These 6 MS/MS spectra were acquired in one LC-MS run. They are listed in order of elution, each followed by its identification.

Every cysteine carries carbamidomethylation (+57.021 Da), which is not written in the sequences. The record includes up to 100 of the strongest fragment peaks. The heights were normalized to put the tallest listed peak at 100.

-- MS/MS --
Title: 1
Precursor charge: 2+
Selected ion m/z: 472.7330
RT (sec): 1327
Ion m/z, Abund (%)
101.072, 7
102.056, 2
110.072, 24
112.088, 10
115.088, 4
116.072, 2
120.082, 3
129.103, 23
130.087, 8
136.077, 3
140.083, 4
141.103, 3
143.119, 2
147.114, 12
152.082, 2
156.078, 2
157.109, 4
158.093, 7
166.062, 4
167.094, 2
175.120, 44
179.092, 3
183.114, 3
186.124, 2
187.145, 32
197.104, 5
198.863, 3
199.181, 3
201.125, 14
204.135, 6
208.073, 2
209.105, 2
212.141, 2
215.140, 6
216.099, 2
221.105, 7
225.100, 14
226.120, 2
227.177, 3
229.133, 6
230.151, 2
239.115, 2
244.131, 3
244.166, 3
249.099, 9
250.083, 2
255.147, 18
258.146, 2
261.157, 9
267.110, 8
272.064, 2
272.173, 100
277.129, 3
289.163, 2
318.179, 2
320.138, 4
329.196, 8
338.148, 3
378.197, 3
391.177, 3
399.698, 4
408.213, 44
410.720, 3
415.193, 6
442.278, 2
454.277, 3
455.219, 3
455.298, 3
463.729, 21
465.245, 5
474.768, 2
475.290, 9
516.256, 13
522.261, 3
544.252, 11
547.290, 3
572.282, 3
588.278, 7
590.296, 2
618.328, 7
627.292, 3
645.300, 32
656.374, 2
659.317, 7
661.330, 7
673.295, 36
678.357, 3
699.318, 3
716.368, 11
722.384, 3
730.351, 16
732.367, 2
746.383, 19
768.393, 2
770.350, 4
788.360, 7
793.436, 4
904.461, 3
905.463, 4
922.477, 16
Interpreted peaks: 175.120 (y1), 272.173 (y2), 678.357 (y6), 408.213 (y7^2), 267.110 (b2), 338.148 (b3), 673.295 (b6), 770.350 (b7), 157.109 (y1-H2O), 158.093 (y1-NH3), 255.147 (y2-NH3), 590.296 (y5-NH3), 661.330 (y6-NH3), 399.698 (y7-NH3^2), 249.099 (b2-H2O), 320.138 (b3-H2O), 391.177 (b4-H2O), 102.056 (a1), 239.115 (a2), 645.300 (a6), 463.729 (prec-H2O^2), 209.105 (int. HA), 110.072 (immonium H), 112.088 (immonium R-NH3)
Proposed sequence: EHAALEPR and a sodium ion in place of a proton (+21.982 Da), position not fixed by the fragments (0.90)
Measured neutral mass: 943.451 Da

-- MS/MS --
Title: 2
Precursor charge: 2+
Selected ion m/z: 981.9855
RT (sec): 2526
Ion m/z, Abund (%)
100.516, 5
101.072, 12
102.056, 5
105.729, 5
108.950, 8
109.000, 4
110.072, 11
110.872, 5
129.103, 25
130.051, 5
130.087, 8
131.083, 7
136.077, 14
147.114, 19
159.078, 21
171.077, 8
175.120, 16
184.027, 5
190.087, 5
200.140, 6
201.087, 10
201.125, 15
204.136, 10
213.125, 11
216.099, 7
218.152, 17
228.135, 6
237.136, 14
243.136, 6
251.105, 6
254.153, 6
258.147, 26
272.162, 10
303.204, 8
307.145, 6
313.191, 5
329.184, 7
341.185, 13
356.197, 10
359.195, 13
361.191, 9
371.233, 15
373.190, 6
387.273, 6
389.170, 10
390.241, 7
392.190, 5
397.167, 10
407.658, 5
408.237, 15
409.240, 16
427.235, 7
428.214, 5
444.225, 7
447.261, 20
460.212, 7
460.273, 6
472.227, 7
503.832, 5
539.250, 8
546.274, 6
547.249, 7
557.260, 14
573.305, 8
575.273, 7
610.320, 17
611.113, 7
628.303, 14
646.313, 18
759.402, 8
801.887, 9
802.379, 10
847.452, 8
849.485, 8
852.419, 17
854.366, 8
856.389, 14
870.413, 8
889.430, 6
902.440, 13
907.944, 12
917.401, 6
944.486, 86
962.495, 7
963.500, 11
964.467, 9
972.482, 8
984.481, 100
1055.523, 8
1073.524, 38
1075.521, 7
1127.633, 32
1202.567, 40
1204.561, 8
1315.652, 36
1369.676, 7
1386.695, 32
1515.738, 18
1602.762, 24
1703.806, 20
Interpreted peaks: 147.114 (y1), 218.152 (y2), 944.486 (y8), 1073.524 (y9), 1202.567 (y10), 1315.652 (y11), 1386.695 (y12), 1515.738 (y13), 1602.762 (y14), 801.887 (y14^2), 1703.806 (y15), 852.419 (y15^2), 159.078 (b2), 258.147 (b3), 359.195 (b4), 575.273 (b6), 646.313 (b7), 759.402 (b8), 907.944 (b17^2), 129.103 (y1-H2O), 130.087 (y1-NH3), 200.140 (y2-H2O), 201.125 (y2-NH3), 329.184 (y3-H2O), 1055.523 (y9-H2O), 1369.676 (y12-NH3), 341.185 (b4-H2O), 428.214 (b5-H2O), 557.260 (b6-H2O), 628.303 (b7-H2O), 870.413 (b9-H2O), 131.083 (a2), 972.482 (prec-NH3^2), 201.087 (int. EA), 216.099 (int. SQ), 243.136 (int. LE), 254.153 (int. AVT-H2O), 272.162 (int. AVT), 389.170 (int. TSEA), 101.072 (immonium Q), 102.056 (immonium E)
Proposed sequence: SAVTSEALEEPSQREEAK via the M+2 peak (0.99)
Calculated monoisotopic mass: 1959.9385 Da
Intensity explained: 52%
Cleavages seen: 11 of 17
Measured neutral mass: 1961.956 Da (M+2 peak)

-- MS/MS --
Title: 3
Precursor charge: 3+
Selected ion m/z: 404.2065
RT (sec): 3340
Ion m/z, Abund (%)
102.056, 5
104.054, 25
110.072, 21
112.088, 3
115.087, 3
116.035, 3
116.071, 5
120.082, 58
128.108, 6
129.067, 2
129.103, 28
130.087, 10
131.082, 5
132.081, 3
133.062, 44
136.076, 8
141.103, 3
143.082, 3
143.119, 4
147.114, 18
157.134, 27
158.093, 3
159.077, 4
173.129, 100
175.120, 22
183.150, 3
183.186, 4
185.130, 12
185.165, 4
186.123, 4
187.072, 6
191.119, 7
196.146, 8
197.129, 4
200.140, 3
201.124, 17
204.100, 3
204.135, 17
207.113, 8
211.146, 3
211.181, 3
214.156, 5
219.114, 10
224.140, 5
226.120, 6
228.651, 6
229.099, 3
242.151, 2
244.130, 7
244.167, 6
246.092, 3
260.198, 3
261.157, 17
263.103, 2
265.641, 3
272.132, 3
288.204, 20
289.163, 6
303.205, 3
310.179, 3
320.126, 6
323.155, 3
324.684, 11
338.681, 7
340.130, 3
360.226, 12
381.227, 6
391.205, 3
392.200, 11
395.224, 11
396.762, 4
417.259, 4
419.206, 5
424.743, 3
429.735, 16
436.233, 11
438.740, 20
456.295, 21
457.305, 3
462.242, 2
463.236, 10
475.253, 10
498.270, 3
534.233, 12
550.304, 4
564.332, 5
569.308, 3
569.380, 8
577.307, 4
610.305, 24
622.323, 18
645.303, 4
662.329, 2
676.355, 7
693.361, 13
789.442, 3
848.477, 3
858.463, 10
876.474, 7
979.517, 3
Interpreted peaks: 133.062 (y1), 204.100 (y2), 676.355 (b6), 338.681 (b6^2), 789.442 (b7), 395.224 (b7^2), 876.474 (b8), 438.740 (b8^2), 116.035 (y1-NH3), 187.072 (y2-NH3), 858.463 (b8-H2O), 429.735 (b8-H2O^2), 848.477 (a8), 104.054 (immonium M), 110.072 (immonium H), 112.088 (immonium R-NH3)
Proposed sequence: HDRPGLLSMAN (0.98)
Calculated monoisotopic mass: 1209.5924 Da
Precursor error: +4.3 ppm
Intensity explained: 20%
Cleavages seen: 5 of 10
Measured neutral mass: 1209.598 Da

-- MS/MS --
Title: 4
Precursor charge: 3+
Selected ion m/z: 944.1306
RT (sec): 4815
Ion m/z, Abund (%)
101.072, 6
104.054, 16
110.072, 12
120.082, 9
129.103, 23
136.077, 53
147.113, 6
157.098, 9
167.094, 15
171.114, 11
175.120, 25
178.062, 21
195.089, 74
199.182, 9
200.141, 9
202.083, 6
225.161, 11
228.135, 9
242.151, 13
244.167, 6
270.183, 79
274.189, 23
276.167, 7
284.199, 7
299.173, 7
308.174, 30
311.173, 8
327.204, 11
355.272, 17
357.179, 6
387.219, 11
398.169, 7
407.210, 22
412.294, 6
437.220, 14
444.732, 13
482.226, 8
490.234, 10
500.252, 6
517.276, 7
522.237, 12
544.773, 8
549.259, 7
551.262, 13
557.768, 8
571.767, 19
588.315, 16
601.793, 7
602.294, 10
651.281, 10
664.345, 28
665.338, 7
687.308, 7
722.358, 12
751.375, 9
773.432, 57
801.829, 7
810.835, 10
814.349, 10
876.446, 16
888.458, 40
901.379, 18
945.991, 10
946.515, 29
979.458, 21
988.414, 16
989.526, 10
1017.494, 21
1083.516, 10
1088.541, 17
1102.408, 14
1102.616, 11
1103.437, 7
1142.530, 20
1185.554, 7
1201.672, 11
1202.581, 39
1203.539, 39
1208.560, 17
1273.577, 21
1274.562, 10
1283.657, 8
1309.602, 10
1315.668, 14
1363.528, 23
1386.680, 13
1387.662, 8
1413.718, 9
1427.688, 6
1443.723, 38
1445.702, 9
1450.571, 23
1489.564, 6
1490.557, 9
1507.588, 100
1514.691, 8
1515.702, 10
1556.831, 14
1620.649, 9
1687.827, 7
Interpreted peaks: 175.120 (y1), 274.189 (y2), 517.276 (y4), 588.315 (y5), 773.432 (y7), 387.219 (y7^2), 888.458 (y8), 444.732 (y8^2), 1017.494 (y9), 1088.541 (y10), 544.773 (y10^2), 1202.581 (y11), 601.793 (y11^2), 1315.668 (y12), 1443.723 (y14), 722.358 (y14^2), 1556.831 (y15), 1083.516 (y20^2), 195.089 (b2), 308.174 (b3), 437.220 (b4), 551.262 (b5), 664.345 (b6), 751.375 (b7), 979.458 (b9), 490.234 (b9^2), 1142.530 (b10), 571.767 (b10^2), 1273.577 (b11), 500.252 (y4-NH3), 1185.554 (y11-NH3), 167.094 (a2), 171.114 (int. IG), 200.141 (int. KA), 202.083 (int. SN), 228.135 (int. NI), 242.151 (int. IGA), 299.173 (int. AIN), 357.179 (int. LEN), 522.237 (int. NYMI), 104.054 (immonium M), 110.072 (immonium H), 136.077 (immonium Y), 602.294 (y11^2 M+1)
Proposed sequence: GHLENISNNYMIGAINAEN(+0.98)GKANEVR via the M+1 peak (0.90)
Calculated monoisotopic mass: 2828.3512 Da
Intensity explained: 51%
Cleavages seen: 20 of 25
Measured neutral mass: 2829.370 Da (M+1 peak)

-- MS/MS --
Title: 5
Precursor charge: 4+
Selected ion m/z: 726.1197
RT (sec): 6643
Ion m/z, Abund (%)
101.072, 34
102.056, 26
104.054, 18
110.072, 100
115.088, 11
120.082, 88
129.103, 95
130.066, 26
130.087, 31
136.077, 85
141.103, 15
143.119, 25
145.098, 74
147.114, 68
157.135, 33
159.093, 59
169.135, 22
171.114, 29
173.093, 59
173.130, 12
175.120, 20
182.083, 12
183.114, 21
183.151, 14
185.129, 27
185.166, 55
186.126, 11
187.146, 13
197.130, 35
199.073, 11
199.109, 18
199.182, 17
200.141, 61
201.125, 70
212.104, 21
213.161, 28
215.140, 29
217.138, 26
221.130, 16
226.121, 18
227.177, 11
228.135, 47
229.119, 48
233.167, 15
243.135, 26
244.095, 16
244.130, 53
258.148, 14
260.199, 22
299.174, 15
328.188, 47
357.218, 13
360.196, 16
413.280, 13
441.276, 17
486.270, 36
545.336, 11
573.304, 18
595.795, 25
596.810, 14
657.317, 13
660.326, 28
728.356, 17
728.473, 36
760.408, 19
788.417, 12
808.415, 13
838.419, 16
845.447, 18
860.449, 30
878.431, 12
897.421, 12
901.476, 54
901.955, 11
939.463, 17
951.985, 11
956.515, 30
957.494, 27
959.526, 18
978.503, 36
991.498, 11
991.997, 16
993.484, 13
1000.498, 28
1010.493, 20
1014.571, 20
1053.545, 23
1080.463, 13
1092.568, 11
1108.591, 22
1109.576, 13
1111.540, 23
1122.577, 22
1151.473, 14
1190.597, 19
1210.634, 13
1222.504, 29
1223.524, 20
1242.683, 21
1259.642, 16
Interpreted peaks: 147.114 (y1), 486.270 (y4), 573.304 (y5), 660.326 (y6), 860.449 (y8), 959.526 (y9), 1122.577 (y10), 1259.642 (y11), 808.415 (y14^2), 951.985 (y16^2), 1000.498 (y17^2), 173.093 (b2), 244.130 (b3), 357.218 (b4), 901.476 (b9), 129.103 (y1-H2O), 130.087 (y1-NH3), 258.148 (y2-NH3), 991.498 (y17-H2O^2), 991.997 (y17-NH3^2), 226.121 (b3-H2O), 145.098 (a2), 101.072 (immonium Q), 102.056 (immonium E), 110.072 (immonium H), 136.077 (immonium Y), 159.093 (immonium W)
Proposed sequence: TAAIESTLNPTWNEIHYVTVSSPNQK via the M+1 peak (0.95)
Calculated monoisotopic mass: 2899.4352 Da
Intensity explained: 38%
Cleavages seen: 14 of 25
Measured neutral mass: 2900.450 Da (M+1 peak)

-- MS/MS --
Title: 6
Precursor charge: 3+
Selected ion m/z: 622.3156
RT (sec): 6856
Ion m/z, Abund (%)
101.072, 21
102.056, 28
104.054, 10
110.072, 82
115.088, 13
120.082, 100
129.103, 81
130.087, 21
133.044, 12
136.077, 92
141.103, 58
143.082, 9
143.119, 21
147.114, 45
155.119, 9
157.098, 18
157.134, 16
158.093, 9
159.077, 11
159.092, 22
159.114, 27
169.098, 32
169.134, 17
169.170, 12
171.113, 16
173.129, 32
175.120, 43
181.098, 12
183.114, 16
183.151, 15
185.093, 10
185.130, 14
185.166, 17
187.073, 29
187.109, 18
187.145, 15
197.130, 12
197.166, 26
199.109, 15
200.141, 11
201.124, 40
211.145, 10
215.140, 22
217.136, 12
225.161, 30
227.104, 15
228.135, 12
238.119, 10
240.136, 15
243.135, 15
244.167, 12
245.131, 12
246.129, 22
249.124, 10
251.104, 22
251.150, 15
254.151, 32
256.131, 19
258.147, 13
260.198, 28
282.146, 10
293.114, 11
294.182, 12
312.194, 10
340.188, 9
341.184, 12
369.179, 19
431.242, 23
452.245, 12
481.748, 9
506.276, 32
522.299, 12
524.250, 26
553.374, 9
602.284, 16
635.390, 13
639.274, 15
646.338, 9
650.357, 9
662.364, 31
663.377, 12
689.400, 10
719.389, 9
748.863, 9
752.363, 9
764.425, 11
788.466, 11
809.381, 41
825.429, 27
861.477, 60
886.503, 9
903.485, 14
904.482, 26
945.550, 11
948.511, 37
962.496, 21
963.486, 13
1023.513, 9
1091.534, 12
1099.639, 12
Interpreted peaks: 175.120 (y1), 506.276 (y4), 662.364 (y6), 825.429 (y7), 962.496 (y8), 481.748 (y8^2), 1091.534 (y9), 748.863 (y12^2), 169.098 (b2), 256.131 (b3), 602.284 (b10^2), 158.093 (y1-NH3), 245.131 (y4-NH3^2), 238.119 (b3-H2O), 141.103 (a2), 228.135 (a3), 254.151 (int. GVP), 102.056 (immonium E), 110.072 (immonium H), 120.082 (immonium F), 136.077 (immonium Y)
Proposed sequence: PASIYELEHYGVPFSR (0.99)
Calculated monoisotopic mass: 1863.9155 Da
Precursor error: +5.0 ppm
Intensity explained: 33%
Cleavages seen: 9 of 15
Measured neutral mass: 1863.925 Da

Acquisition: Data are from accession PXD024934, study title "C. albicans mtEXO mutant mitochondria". Organism of origin: Candida albicans. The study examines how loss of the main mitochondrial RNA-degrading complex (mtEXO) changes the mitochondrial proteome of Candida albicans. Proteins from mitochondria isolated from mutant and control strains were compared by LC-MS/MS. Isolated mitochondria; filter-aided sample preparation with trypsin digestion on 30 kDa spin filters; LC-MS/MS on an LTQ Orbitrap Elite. Sample conditions: material: isolated mitochondria; extract: FASP trypsin digest. Enzyme used for proteolysis: trypsin. Acquired on LTQ Orbitrap Elite with HCD.